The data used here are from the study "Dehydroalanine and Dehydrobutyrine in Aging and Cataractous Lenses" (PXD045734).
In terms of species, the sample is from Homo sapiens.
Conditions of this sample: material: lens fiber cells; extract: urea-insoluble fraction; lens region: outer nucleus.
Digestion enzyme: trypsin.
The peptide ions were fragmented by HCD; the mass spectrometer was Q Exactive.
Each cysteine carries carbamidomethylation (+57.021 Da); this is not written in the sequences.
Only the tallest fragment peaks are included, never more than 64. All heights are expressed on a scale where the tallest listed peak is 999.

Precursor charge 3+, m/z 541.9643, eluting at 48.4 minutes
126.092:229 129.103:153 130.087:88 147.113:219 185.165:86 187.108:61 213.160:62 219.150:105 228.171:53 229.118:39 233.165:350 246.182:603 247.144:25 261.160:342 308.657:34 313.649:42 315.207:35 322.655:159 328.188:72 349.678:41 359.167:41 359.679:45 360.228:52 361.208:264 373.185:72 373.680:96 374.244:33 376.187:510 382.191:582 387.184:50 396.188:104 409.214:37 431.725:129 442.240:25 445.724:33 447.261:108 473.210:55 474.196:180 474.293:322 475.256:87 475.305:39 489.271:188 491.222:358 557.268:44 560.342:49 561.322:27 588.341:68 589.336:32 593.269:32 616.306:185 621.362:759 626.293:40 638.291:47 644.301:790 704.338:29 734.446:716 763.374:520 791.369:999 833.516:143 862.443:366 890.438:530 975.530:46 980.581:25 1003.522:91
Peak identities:
- 126.092: imm. K(ac)-NH3
- 129.103: y1-H2O
- 130.087: y1-NH3
- 147.113: y1
- 185.165: int(VI-CO)
- 213.160: int(VI)
- 219.150: int(FV-CO)
- 228.171: y2-H2O
- 229.118: int(LD)
- 233.165: int(IF-CO)
- 246.182: y2
- 247.144: int(FV)
- 261.160: int(IF)
- 313.649: b5-H2O++
- 322.655: b5++
- 328.188: int(LDV)
- 359.167: b3
- 360.228: int(FVI)
- 361.208: y3
- 374.244: int(IFL)
- 376.187: int(FLD)
- 387.184: b6-H2O++
- 396.188: b6++
- 442.240: int(RDK(ac))
- 445.724: b7++
- 474.196: b4
- 474.293: y4
- 475.256: int(FLDV)
- 489.271: int(IFLD)
- 557.268: int(DRDK(ac))
- 616.306: a5
- 621.362: y5
- 626.293: b5-H2O
- 644.301: b5
- 734.446: y6
- 763.374: a6
- 791.369: b6
- 833.516: y7
- 862.443: a7
- 890.438: b7
- 975.530: a8
- 980.581: y8
- 1003.522: b8
Proposed sequence: SDRDK(ac)FVIFLDVK
Probability: 0.99
Modified residues: acetylation on K5 | Chemical formula: C75H118N18O22 | Monoisotopic mass: 1622.8668 Da | Error: +2.6 ppm | Bond coverage: 10 of 12 | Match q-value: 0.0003 | Protein: Alpha-crystallin A chain (CRYAA, P02489) | Location: 66-78 | Taxon: Homo sapiens | Precursor neutral mass: 1622.871 Da | Stretches of unproven order: S1-R3